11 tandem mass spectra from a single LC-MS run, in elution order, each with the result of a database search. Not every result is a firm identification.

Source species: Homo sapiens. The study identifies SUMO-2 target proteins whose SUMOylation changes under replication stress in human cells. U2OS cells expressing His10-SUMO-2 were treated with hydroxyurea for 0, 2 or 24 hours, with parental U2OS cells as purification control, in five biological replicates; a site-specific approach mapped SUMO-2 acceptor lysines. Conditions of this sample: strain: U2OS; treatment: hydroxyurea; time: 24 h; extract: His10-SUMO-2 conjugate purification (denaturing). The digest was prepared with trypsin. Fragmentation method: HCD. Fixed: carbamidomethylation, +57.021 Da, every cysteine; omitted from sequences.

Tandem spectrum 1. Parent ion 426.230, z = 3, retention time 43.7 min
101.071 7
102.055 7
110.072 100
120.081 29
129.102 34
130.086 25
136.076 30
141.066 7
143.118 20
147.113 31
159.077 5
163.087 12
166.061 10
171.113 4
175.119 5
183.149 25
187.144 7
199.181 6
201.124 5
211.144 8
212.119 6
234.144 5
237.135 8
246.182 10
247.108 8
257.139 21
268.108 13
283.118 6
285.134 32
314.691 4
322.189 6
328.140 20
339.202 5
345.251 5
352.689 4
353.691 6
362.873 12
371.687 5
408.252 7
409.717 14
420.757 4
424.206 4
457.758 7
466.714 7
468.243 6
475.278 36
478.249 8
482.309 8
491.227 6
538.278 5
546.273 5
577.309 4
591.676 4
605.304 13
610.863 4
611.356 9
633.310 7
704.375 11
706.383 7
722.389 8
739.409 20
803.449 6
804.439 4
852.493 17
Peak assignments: 147.113 y1, 246.182 y2, 345.251 y3, 482.309 y4, 611.356 y5, 739.409 y6, 852.493 y7, 475.278 y8^2, 362.873 y9^3, 328.140 b2, 538.278 b4, 129.102 y1-H2O, 130.086 y1-NH3, 722.389 y6-NH3, 163.087 a1, 183.149 int(PL-CO), 211.144 int(PL), 237.135 int(HV), 339.202 int(PLQ), 468.243 int(PLQE), 605.304 int(PLQEH), 704.375 int(PLQEHV), 101.071 imm Q, 102.055 imm E, 110.072 imm H, 120.081 imm F
Match: [+43.0058]-FHPLQEHVVK (prob. 99%)
Matched intensity: 60%
Protein: Transcription elongation factor SPT6 (SUPT6H, Q7KZ85)
Taxon: Homo sapiens

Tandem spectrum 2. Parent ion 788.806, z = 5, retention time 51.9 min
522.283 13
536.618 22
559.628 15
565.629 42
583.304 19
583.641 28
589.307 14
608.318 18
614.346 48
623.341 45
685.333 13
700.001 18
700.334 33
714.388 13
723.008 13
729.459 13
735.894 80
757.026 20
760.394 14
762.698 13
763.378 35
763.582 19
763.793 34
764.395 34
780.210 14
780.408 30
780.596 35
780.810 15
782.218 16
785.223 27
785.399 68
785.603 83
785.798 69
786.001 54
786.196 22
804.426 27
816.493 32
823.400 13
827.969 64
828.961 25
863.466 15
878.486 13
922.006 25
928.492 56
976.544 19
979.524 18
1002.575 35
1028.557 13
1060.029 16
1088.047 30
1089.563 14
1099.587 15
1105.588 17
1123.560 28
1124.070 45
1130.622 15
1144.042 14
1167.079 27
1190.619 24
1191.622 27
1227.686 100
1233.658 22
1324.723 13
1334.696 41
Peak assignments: 729.459 y6, 816.493 y7, 1002.575 y8, 1130.622 y9, 1227.686 y10, 614.346 y10^2, 827.969 y14^2, 878.486 y15^2, 922.006 y16^2, 979.524 y17^2, 1088.047 y19^2, 1123.560 y20^2, 1167.079 y21^2, 623.341 b11^2, 735.894 b13^2, 804.426 b14^2, 536.618 b14^3, 565.629 b15^3, 589.307 b16^3, 608.318 b17^3, 700.001 b19^3, 762.698 b21^3, 1324.723 b12-H2O, 785.399 parent-NH3^5, 700.334 b19^3 13C, 785.603 parent-NH3^5 13C, 785.798 parent-NH3^5 13C2, 786.001 parent-NH3^5 13C3, 1124.070 y20^2 13C
Match: [+43.0058]-YRPASSRSALIPQHSAGCDSTPTTKPQWSLELARK (prob. 90%)
Matched intensity: 59%
Protein: Transcription initiation factor TFIID subunit 2 (TAF2, Q6P1X5)
Taxon: Homo sapiens

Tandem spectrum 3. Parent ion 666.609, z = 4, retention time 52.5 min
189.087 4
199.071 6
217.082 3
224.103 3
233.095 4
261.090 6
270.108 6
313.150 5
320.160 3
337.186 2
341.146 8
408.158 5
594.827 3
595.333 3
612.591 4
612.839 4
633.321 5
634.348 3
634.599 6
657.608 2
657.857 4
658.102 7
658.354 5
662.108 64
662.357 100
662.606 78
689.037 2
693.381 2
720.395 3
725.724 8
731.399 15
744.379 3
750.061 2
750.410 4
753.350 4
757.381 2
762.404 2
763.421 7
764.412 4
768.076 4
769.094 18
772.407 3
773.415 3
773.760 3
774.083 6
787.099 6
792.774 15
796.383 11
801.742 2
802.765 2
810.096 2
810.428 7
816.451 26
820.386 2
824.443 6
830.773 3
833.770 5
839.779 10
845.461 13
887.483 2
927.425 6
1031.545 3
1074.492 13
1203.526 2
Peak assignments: 1031.545 y9, 693.381 y17^3, 731.399 y18^3, 769.094 y19^3, 792.774 y20^3, 594.827 y20^4, 816.451 y21^3, 612.591 y21^4, 845.461 y22^3, 634.348 y22^4, 217.082 b2, 773.415 b20^3, 839.779 b22^3, 199.071 b2-H2O, 270.108 b3-H2O, 341.146 b4-H2O, 189.087 a2, 662.108 parent-H2O^4, 662.357 parent-NH3^4, 612.839 y21^4 13C, 634.599 y22^4 13C, 662.606 parent-NH3^4 13C
Match: ESAAINQILGRRWHALSREEQAK (prob. 90%)
Matched intensity: 68%

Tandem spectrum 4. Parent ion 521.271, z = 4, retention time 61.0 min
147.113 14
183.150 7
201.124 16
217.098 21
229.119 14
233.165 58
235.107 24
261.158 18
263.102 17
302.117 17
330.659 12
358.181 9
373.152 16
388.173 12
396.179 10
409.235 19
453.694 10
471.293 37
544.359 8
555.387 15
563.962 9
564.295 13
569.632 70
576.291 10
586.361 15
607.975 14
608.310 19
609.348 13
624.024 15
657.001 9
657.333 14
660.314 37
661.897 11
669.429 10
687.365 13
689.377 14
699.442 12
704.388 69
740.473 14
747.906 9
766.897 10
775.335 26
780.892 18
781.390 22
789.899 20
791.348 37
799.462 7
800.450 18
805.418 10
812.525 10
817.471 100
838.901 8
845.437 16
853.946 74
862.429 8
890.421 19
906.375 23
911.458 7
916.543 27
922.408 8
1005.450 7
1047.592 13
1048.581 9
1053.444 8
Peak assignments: 147.113 y1, 544.359 y4, 704.388 y5, 817.471 y6, 409.235 y6^2, 916.543 y7, 1047.592 y8, 747.906 y11^2, 805.418 y12^2, 853.946 y13^2, 569.632 y13^3, 911.458 y14^2, 607.975 y14^3, 657.001 y15^3, 261.158 b2, 687.365 y5-NH3, 800.450 y6-NH3, 845.437 y13-NH3^2, 358.181 b3-H2O, 838.901 b13-H2O^2, 233.165 a2, 235.107 int(FD-CO), 263.102 int(FD), 660.314 int(PDRYQ), 791.348 int(PDRYQM), 608.310 y14^3 13C, 657.333 y15^3 13C
Match: IFDPDRYQMVICRLQK (prob. 99%)
Matched intensity: 58%
Protein: EPM2A-interacting protein 1 (EPM2AIP1, Q7L775)
Taxon: Homo sapiens

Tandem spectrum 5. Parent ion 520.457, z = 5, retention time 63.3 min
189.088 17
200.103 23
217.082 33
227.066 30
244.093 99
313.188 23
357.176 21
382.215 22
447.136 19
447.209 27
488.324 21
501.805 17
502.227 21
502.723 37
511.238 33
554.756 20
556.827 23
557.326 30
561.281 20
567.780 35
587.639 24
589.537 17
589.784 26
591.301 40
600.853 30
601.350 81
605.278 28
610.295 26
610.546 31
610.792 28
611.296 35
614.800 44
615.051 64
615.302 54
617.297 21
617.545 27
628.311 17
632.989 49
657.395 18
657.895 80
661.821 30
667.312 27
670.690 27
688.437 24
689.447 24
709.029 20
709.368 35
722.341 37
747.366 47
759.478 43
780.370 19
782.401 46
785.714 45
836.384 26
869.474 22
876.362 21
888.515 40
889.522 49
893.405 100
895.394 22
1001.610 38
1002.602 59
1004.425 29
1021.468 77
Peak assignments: 591.301 y4, 722.341 y5, 836.384 y6, 893.405 y7, 447.209 y7^2, 1021.468 y8, 511.238 y8^2, 567.780 y9^2, 632.989 y15^3, 670.690 y16^3, 709.029 y17^3, 747.366 y18^3, 785.714 y19^3, 1004.425 y8-NH3, 502.723 y8-NH3^2, 667.312 b12-H2O^2, 357.176 int(INE), 447.136 int(TDDD), 709.368 y17^3 13C
Match: AATDDDLHRINELIQGNMQRCK (prob. 99%)
Matched intensity: 33%
Protein: Histone deacetylase complex subunit SAP130 (SAP130, Q9H0E3)
Taxon: Homo sapiens

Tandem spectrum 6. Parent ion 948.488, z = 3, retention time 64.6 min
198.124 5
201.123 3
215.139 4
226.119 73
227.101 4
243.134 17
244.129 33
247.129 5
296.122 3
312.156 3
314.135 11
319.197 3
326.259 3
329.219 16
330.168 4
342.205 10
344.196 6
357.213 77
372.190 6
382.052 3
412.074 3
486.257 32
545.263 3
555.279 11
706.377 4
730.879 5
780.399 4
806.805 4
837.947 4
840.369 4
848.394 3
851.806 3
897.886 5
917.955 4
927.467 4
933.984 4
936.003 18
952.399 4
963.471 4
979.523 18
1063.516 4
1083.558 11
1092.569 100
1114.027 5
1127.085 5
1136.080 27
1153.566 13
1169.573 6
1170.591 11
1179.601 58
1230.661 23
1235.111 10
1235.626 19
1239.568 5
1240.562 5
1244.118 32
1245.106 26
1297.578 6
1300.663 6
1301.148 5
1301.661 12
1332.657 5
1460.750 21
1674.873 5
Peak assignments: 319.197 y3, 1230.661 y11, 1460.750 y13, 730.879 y13^2, 1674.873 y15, 837.947 y15^2, 936.003 y17^2, 979.523 y18^2, 1092.569 y20^2, 1136.080 y21^2, 1179.601 y22^2, 1244.118 y23^2, 1300.663 y24^2, 244.129 b2, 357.213 b3, 486.257 b4, 1169.573 b11, 201.123 y2-NH3, 1083.558 y20-H2O^2, 1127.085 y21-H2O^2, 1170.591 y22-H2O^2, 1235.111 y23-H2O^2, 226.119 b2-H2O, 555.279 b5-H2O, 329.219 a3, 215.139 int(TI), 227.101 int(PE), 243.134 int(IE), 296.122 int(SPE-H2O), 312.156 int(IES-H2O), 314.135 int(SPE), 330.168 int(IES), 342.205 int(VIE)
Match: [+43.0058]-TVIESSPESPVTITEPYRTLSGHTAK (prob. 90%)
Matched intensity: 78%
Protein: Gem-associated protein 5 (GEMIN5, Q8TEQ6)
Taxon: Homo sapiens

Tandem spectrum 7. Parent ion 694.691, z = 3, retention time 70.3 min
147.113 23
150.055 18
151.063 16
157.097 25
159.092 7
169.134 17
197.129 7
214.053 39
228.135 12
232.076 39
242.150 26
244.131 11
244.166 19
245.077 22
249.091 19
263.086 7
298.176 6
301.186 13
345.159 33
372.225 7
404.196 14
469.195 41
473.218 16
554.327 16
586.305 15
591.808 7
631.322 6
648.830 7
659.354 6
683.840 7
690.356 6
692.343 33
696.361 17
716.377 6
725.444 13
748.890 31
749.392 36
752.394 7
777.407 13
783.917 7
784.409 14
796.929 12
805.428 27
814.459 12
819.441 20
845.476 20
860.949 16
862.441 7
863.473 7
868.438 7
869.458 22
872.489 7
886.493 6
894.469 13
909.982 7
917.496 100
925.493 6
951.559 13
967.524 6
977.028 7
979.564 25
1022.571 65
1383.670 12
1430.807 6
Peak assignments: 147.113 y1, 725.444 y6, 1022.571 y9, 591.808 y10^2, 648.830 y11^2, 1383.670 y12, 692.343 y12^2, 748.890 y13^2, 805.428 y14^2, 869.458 y15^2, 232.076 b2, 345.159 b3, 473.218 b4, 586.305 b5, 683.840 y12-NH3^2, 860.949 y15-NH3^2, 917.496 y16-NH3^2, 242.150 int(LQ), 749.392 y13^2 13C
Match: [+43.0058]-GMLQLLSNCPAETAHLRK (prob. 99%)
Matched intensity: 48%
Protein: Transformation/transcription domain-associated protein (TRRAP, Q9Y4A5)
Taxon: Homo sapiens

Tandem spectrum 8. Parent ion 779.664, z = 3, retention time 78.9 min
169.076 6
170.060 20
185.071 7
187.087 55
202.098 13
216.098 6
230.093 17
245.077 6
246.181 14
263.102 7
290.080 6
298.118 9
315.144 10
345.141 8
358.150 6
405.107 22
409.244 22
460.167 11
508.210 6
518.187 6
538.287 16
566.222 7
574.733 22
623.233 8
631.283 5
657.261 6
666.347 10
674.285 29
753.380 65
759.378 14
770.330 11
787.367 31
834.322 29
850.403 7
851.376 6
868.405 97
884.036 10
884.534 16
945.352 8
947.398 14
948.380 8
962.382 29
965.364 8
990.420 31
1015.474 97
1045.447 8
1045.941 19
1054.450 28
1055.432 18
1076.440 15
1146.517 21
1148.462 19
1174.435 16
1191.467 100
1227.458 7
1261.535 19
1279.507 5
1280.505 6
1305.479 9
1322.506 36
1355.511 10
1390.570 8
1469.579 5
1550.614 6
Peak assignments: 246.181 y2, 409.244 y3, 538.287 y4, 666.347 y5, 753.380 y6, 868.405 y7, 1015.474 y8, 1146.517 y9, 1261.535 y10, 1390.570 y11, 1550.614 y12, 990.420 y15^2, 1054.450 y16^2, 230.093 b1, 358.150 b2, 518.187 b3, 674.285 b4, 787.367 b5, 947.398 b6, 1076.440 b7, 1191.467 b8, 1322.506 b9, 1469.579 b10, 850.403 y7-H2O, 851.376 y7-NH3, 1045.447 y16-H2O^2, 1045.941 y16-NH3^2, 657.261 b4-NH3, 1174.435 b8-NH3, 1305.479 b9-NH3, 202.098 a1, 216.098 int(SQ), 245.077 int(ED), 263.102 int(FD), 290.080 int(CE), 345.141 int(SQE), 405.107 int(CED), 460.167 int(DSQE)
Match: [+43.0058]-WQCRICEDMFDSQEYVK (prob. 99%)
Matched intensity: 71%
Protein: E3 SUMO-protein ligase ZNF451 (ZNF451, Q9Y4E5)
Taxon: Homo sapiens

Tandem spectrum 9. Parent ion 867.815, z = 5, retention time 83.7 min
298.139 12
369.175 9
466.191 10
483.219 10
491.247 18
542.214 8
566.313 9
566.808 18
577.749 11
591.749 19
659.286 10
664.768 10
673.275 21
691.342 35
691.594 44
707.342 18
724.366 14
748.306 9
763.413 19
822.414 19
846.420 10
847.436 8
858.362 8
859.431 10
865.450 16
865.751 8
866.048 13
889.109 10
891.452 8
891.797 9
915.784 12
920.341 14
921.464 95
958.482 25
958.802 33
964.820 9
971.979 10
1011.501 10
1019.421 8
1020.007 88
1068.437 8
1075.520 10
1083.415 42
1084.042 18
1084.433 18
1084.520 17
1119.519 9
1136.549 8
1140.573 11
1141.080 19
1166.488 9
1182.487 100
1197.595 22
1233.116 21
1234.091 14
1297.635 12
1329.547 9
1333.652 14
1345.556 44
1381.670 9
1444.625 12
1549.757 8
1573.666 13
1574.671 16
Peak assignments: 491.247 y5, 846.420 y14^2, 1020.007 y17^2, 1084.042 y18^2, 1140.573 y19^2, 1197.595 y20^2, 1233.116 y21^2, 822.414 y21^3, 1297.635 y22^2, 889.109 y23^3, 1381.670 y24^2, 921.464 y24^3, 748.306 b6, 1083.415 b9, 542.214 b9^2, 1182.487 b10, 591.749 b10^2, 1345.556 b11, 673.275 b11^2, 1444.625 b12, 1573.666 b13, 1011.501 y17-NH3^2, 1075.520 y18-NH3^2, 1019.421 b9-CH4SO, 664.768 b11-NH3^2, 298.139 int(EPA), 369.175 int(PAEA), 483.219 int(PAEAN), 1141.080 y19^2 13C, 1574.671 b13 13C
Match: NSM[+15.9949]YHVGDYVYVEPAEANLQPHIVCIERLWEDSAGEK (prob. 90%)
Matched intensity: 59%
Protein: Protein polybromo-1 (PBRM1, Q86U86)
Taxon: Homo sapiens

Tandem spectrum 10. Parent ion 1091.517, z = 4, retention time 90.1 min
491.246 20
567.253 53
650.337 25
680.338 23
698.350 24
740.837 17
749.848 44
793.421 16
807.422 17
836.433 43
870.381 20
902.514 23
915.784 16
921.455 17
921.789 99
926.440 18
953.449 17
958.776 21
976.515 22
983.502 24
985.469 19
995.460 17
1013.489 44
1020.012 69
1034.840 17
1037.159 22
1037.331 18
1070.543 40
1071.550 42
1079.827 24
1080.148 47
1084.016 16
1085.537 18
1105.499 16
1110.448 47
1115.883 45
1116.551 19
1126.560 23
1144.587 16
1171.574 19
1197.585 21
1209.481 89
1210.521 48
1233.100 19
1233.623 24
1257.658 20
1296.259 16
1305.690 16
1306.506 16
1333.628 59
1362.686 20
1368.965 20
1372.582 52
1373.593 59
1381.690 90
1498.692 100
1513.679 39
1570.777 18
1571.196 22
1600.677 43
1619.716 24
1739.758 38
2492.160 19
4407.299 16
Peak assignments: 650.337 y6, 836.433 y8, 983.502 y9, 1070.543 y10, 1171.574 y11, 1498.692 y14, 749.848 y14^2, 1079.827 y29^3, 698.350 b6, 1013.489 b9, 1126.560 b10, 740.837 y14-H2O^2, 1513.679 y27-NH3^2, 567.253 b5-H2O, 680.338 b6-H2O, 793.421 b7-H2O, 995.460 b9-H2O, 1071.550 y10 13C
Match: EQQQALLSDLPPELEEMDFNHASLEPDDTSFSVSSLSEK (prob. 60%)

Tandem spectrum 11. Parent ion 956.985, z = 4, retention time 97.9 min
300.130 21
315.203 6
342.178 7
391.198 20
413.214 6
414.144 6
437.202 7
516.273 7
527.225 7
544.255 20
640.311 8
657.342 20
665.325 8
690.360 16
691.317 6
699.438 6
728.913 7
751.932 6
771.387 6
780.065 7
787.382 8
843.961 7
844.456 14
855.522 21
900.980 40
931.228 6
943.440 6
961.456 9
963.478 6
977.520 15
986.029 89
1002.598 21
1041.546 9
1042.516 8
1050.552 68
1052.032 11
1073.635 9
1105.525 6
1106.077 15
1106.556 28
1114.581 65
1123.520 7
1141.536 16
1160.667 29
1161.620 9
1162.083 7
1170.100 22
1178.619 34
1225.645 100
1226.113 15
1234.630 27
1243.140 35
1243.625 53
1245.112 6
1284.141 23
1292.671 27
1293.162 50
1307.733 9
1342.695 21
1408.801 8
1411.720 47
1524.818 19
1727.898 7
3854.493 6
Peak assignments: 315.203 y3, 516.273 y5, 728.913 y13^2, 843.961 y15^2, 900.980 y16^2, 986.029 y18^2, 1050.552 y19^2, 1114.581 y20^2, 1178.619 y21^2, 1243.140 y22^2, 1292.671 y23^2, 342.178 b3, 413.214 b4, 544.255 b5, 657.342 b6, 1141.536 b10, 977.520 y18-NH3^2, 1041.546 y19-H2O^2, 1106.077 y20-NH3^2, 1170.100 y21-NH3^2, 1234.630 y22-NH3^2, 1284.141 y23-NH3^2, 527.225 b5-NH3, 640.311 b6-NH3, 787.382 b7-NH3, 961.456 b9-NH3, 1123.520 b10-H2O, 300.130 int(NNA), 437.202 int(SSYV), 844.456 y15^2 13C, 1293.162 y23^2 13C
Match: INNAMIFSSYVVEQQEGLNTESQTLREILNSAPK isolated at M+1 (prob. 85%); alternatively INNAMIFSSYVVEQ[+0.9840]QEGLNTESQTLREILNSAPK (prob. 5%)
Matched intensity: 56%
Protein: Zinc finger protein 462 (ZNF462, Q96JM2)
Taxon: Homo sapiens